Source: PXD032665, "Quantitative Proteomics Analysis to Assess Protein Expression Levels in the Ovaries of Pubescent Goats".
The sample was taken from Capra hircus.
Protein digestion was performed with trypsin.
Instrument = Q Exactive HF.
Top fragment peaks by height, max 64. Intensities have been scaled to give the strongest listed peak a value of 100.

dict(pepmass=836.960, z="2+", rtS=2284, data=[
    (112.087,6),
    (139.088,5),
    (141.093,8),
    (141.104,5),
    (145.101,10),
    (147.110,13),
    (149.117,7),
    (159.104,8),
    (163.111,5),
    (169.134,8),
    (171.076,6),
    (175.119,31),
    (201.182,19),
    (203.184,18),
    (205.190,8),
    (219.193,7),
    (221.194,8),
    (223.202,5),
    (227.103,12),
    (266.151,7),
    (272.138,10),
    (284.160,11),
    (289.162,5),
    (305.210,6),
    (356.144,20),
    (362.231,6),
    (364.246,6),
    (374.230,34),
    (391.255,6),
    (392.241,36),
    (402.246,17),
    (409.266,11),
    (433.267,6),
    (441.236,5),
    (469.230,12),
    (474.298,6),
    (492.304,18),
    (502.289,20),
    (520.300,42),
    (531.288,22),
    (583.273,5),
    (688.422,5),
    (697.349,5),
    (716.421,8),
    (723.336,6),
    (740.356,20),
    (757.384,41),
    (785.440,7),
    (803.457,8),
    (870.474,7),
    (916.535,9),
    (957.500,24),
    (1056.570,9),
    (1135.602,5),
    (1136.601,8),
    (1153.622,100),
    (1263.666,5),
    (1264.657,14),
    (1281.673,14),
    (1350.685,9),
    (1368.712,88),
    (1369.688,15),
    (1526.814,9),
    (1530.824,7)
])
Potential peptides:
#1 (itraq8)-SQPVSLPEELNR, probability 99%
Matched intensity: 61% | Bonds covered: 10 of 11 | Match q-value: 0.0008 | Stretches of unproven order: P7-E8
Peak assignments:
y1 175.119
y2 289.162
y3 402.246
y4 531.288
y6 757.384
y7 870.474
y8 957.500
y9 1056.570
y10 1153.622
y11 1281.673
b1 392.241
b2 520.300
b4 716.421
b5 803.457
b6 916.535
y2-NH3 272.138
y6-NH3 740.356
y10-H2O 1135.602
y10-NH3 1136.601
y11-H2O 1263.666
y11-NH3 1264.657
b2-H2O 502.289
b5-H2O 785.440
a1 364.246
a2 492.304
PE internal 227.103
PVS-H2O internal 266.151
PVS internal 284.160
PEE internal 356.144
LPEE internal 469.230
PEELN internal 583.273
imm. R-NH3 112.087